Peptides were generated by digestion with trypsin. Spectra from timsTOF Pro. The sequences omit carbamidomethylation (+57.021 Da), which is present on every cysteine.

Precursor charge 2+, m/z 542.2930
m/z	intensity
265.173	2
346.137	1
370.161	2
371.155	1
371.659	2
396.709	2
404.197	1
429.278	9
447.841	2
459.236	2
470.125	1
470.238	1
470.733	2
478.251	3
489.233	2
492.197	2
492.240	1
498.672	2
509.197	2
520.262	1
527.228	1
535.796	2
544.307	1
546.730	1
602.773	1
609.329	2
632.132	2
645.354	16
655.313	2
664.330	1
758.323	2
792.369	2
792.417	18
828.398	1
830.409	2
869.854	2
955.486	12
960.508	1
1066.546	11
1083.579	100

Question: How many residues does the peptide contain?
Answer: Residues: 9.

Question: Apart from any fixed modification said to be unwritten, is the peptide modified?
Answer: No modification to report.

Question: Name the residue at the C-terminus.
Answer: Lysine, i.e. K.

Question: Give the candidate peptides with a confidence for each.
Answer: KYFSEKPGK
Posterior probability: 95%

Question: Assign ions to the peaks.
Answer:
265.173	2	none
346.137	1	none
370.161	2	none
371.155	1	none
371.659	2	none
396.709	2	y(7)++
404.197	1	none
429.278	9	y(4)
447.841	2	none
459.236	2	none
470.125	1	none
470.238	1	none
470.733	2	none
478.251	3	y(8)++
489.233	2	none
492.197	2	none
492.240	1	internal FSEK
498.672	2	none
509.197	2	none
520.262	1	none
527.228	1	none
535.796	2	none
544.307	1	none
546.730	1	none
602.773	1	none
609.329	2	none
632.132	2	none
645.354	16	y(6)
655.313	2	b(5)
664.330	1	none
758.323	2	none
792.369	2	none
792.417	18	y(7)
828.398	1	none
830.409	2	none
869.854	2	none
955.486	12	y(8)
960.508	1	none
1066.546	11	none
1083.579	100	parent

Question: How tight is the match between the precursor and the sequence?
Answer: Theoretical m/z 542.2953; mass error -4.2 ppm.